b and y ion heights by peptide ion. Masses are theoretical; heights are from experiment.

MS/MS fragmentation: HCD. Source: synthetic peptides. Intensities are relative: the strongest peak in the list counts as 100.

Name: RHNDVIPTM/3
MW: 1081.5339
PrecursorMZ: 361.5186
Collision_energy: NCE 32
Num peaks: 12
147.587 6 b2^2
150.058 55 y1
204.609 4 b3^2
251.106 3 y2
262.122 91 b4^2
294.167 6 b2
311.656 20 b5^2
368.198 2 b6^2
408.210 3 b3
523.237 88 b4
622.306 100 b5
735.390 34 b6

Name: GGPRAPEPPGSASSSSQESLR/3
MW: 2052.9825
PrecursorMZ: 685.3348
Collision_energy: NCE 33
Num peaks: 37
175.119 5 y1
212.103 1 b3
268.651 4 b6^2
288.203 1 y2
333.172 2 b7^2
360.188 1 y6^2
368.204 4 b4
375.235 7 y3
381.698 23 b8^2
403.704 1 y7^2
430.225 9 b9^2
439.241 8 b5
458.735 8 b10^2
502.251 12 b11^2
504.278 6 y4
536.294 4 b6
537.770 8 b12^2
581.286 5 b13^2
624.802 1 b14^2
632.336 6 y5
646.807 13 y13^2
665.337 100 b7
668.318 2 b15^2
695.334 50 y14^2
719.368 18 y6
762.389 13 b8
806.400 26 y7
893.432 26 y8
916.464 7 b10
980.464 39 y9
1003.496 5 b11
1051.501 12 y10
1074.533 4 b12
1138.533 5 y11
1161.565 1 b13
1195.555 11 y12
1292.608 13 y13

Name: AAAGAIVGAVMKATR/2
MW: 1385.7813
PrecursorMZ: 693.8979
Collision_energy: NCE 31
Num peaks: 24
143.081 9 b2
175.119 21 y1
214.119 6 b3
271.140 19 b4
342.177 53 b5
347.204 5 y3
417.237 5 y8^2
455.261 28 b6
466.771 7 y9^2
475.299 6 y4
523.313 15 y10^2
554.330 10 b7
587.342 18 y12^2
606.339 11 y5
611.351 3 b8
622.861 19 y13^2
705.408 12 y6
776.445 13 y7
781.457 4 b10
833.466 100 y8
932.535 90 y9
1045.619 32 y10
1116.656 7 y11
1173.677 9 y12